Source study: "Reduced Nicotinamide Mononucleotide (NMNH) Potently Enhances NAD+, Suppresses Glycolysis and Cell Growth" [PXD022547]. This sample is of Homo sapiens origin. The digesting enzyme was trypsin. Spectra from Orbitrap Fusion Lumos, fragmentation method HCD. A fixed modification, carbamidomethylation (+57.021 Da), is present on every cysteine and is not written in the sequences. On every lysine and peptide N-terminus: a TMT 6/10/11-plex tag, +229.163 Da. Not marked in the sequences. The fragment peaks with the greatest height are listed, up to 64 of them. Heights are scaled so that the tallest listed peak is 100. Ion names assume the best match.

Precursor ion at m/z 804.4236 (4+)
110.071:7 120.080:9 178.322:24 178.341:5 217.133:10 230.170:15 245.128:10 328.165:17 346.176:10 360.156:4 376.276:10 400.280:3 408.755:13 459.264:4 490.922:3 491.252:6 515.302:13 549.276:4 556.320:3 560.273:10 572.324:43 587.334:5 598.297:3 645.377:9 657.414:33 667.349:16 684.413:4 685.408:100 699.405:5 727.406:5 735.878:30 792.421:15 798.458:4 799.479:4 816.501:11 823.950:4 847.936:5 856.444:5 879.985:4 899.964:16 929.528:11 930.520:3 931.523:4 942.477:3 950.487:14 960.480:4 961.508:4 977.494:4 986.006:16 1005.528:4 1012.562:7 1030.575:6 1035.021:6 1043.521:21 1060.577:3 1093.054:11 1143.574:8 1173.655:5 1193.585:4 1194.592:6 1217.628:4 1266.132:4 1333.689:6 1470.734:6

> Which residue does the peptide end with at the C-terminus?
Lysine, written K.

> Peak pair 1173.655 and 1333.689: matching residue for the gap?
A gap of 160.034 fits cysteine (C) with carbamidomethylation, residue mass 160.031.

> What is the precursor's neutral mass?
That works out to 3213.665 Da: (m/z − 1.00728) × 4.

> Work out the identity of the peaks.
[(110.071, "imm(H)"), (120.080, "imm(F)"), (217.133, "internal PF-CO"), (230.170, "tag ion"), (245.128, "internal PF"), (328.165, "internal PFT-H2O"), (346.176, "internal PFT"), (376.276, "y1"), (400.280, "b2"), (408.755, "y4²⁺"), (490.922, "y9³⁺"), (491.252, "y9³⁺+i"), (515.302, "b3"), (560.273, "internal PFTVD"), (572.324, "b4"), (587.334, "y7²⁺"), (657.414, "a5"), (667.349, "y8²⁺"), (685.408, "b5"), (735.878, "y9²⁺"), (792.421, "y10²⁺"), (799.479, "y4-NH3"), (816.501, "y4"), (847.936, "y11-NH3²⁺"), (856.444, "y11²⁺"), (899.964, "y12²⁺"), (929.528, "b7"), (931.523, "y5"), (950.487, "y13²⁺"), (977.494, "y14-NH3²⁺"), (986.006, "y14²⁺"), (1012.562, "b8-H2O"), (1030.575, "b8"), (1043.521, "y15²⁺"), (1060.577, "y6"), (1093.054, "y16²⁺"), (1143.574, "y17²⁺"), (1173.655, "y7"), (1333.689, "y8"), (1470.734, "y9")]

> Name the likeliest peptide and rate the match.
1) GLDGIPFTVDATSQIHCIEDFHRK (almost certain)

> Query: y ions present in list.
y1, y4, y5, y6, y7, y8, y9, y10, y11, y12, y13, y14, y15, y16 and y17.

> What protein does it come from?
Thyroid receptor-interacting protein 6 (TRIP6, Q15654), residues 371 to 394.

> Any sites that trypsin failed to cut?
The chain stayed uncut after R23, which makes 1.